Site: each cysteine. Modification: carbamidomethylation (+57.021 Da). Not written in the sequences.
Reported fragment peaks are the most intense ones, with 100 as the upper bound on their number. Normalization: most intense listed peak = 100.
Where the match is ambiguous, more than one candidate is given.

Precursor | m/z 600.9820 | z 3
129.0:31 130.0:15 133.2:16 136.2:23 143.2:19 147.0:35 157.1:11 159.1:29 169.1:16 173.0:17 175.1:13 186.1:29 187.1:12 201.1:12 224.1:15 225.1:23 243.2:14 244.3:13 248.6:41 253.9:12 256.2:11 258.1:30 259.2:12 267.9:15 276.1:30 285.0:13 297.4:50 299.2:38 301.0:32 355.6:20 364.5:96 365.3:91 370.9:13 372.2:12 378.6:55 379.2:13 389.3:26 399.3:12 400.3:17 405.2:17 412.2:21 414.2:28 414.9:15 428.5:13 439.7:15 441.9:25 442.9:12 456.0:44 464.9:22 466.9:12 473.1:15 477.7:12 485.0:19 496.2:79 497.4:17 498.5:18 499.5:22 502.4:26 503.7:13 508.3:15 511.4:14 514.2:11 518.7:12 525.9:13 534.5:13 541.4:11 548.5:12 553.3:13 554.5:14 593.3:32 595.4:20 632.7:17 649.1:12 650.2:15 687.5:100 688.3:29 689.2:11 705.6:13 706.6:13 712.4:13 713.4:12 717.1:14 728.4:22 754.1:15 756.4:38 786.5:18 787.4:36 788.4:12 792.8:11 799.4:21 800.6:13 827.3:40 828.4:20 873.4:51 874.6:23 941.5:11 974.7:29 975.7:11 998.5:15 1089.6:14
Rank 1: SHRDPYATSVGQLIEK
Certainty: 0.99
Alternative assignments: none
Molecular formula: C78H125N23O26; Theoretical neutral mass: 1799.9166 Da; Bonds covered: 12 of 15; Protein match: Target of myb1 like 1 membrane trafficking protein (TOM1L1, A0A4X1VD27); Location: 6-21; Precursor neutral mass: 1799.924 Da
Matched peaks: y1 +K = 147.0, y2 +E = 276.1, y3 +I = 389.3, y4 +L = 502.4, y6 +GQ = 687.5, y7 +V = 786.5, y8 +S = 873.4, b2 +SH = 225.1, b4 +RD = 496.2, b4^2+ = 248.6, b5 +P = 593.3, b5^2+ = 297.4, b6 +Y = 756.4, b6^2+ = 378.6, b7 +A = 827.3, b7^2+ = 414.2, b8^2+ +T = 464.9, b9^2+ +S = 508.3, b12^2+ +VGQ = 650.2, y1-H2O = 129.0, y2-H2O = 258.1, y3-NH3 or b10^3+ = 372.2, imm(Y) = 136.2, b4 isotope = 497.4, y6 isotope = 688.3, b7 isotope = 828.4, y8 isotope = 874.6

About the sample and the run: Sample origin: Sus scrofa domesticus. Conditions of this sample: strain: Yorkshire; material: seminal plasma extracellular vesicles; extract: ultracentrifugation-isolated vesicles, urea lysis, FASP trypsin digest. Digestion: trypsin. Fragmentation: HCD; instrument: Orbitrap Fusion. Fragment masses are of low resolution, good to about 0.5 m/z.